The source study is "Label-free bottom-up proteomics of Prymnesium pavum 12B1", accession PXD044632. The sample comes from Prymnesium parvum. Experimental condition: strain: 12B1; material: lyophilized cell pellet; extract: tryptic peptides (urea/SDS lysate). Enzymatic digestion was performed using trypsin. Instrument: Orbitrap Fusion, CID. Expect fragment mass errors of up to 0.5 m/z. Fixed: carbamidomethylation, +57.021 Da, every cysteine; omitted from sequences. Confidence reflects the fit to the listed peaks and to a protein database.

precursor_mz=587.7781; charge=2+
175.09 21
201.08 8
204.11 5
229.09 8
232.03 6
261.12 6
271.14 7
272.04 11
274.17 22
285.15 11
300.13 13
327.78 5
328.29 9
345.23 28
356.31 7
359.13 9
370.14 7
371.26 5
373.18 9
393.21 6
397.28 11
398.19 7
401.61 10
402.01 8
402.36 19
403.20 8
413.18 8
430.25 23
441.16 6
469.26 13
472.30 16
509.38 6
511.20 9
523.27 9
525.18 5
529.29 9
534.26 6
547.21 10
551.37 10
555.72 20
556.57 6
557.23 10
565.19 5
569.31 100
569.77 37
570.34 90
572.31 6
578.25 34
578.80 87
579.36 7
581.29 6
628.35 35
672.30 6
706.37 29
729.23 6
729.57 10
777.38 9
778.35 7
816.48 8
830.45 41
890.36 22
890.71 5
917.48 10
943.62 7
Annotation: 285.15 = b2, 370.14 = a3, 397.28 = y3, 398.19 = b3, 441.16 = a4, 469.26 = b4, 578.80 = p-H2O^2, 706.37 = y6, 777.38 = y7, 778.35 = b7, 890.36 = y8
Best hit: HM(+15.99)LAPPDYSK 90%
Calculated monoisotopic mass: 1173.5488 Da
Precursor error: -6.1 ppm
Explained intensity: 21%
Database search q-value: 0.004
Residues the ladder does not order: H1-M2, P5-D7, Y8-K10